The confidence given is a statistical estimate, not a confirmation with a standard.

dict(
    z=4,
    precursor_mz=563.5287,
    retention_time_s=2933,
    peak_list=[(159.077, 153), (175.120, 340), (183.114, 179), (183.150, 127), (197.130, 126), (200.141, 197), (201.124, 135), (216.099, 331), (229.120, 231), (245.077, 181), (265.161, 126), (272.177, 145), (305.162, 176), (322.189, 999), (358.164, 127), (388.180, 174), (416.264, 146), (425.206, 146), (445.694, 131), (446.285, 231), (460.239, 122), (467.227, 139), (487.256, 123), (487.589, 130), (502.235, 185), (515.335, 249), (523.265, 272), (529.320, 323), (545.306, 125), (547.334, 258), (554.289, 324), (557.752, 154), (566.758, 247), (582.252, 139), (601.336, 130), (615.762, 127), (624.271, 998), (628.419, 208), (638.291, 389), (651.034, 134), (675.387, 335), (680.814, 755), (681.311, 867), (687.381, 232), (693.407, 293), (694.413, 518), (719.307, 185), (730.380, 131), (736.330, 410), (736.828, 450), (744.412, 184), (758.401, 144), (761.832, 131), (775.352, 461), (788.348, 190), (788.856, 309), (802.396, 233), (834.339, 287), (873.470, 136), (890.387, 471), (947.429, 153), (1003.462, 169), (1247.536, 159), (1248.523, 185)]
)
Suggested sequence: KLGFTQSQIDE[+57.0215]IDHDYER
Estimated probability: 45%
Alternatives: KLGFTQSQID[+57.0215]EIDHDYER (30%); something else (25%)
Labelled peaks under the best match:
* 175.120 = y_1
* 467.227 = y_3
* 582.252 = y_4
* 719.307 = y_5
* 834.339 = y_6
* 947.429 = y_7
* 1248.523 = y_9
* 681.311 = y_10(2+)
* 788.856 = y_12(2+)
* 446.285 = b_4
* 547.334 = b_5
* 675.387 = b_6
* 615.762 = y_9-H2O(2+)
* 736.330 = y_11-H2O(2+)
* 736.828 = y_11-NH3(2+)
* 529.320 = b_5-H2O
* 265.161 = b_5-H2O(2+)
* 744.412 = b_7-H2O

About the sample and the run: Sampled organism(s): Homo sapiens. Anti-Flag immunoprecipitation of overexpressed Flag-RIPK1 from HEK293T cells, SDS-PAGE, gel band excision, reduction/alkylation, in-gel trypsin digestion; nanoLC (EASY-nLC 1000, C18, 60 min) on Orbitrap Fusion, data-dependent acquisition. Conditions of this sample: strain: HEK293T; material: cells; genotype: overexpression of Flag-tagged human RIPK1; treatment: anti-Flag pull-down of Flag-RIPK1; extract: anti-Flag immunoprecipitate, in-gel tryptic digest. The peptides come from proteins digested with trypsin. How were the spectra acquired? On Orbitrap Fusion, using HCD.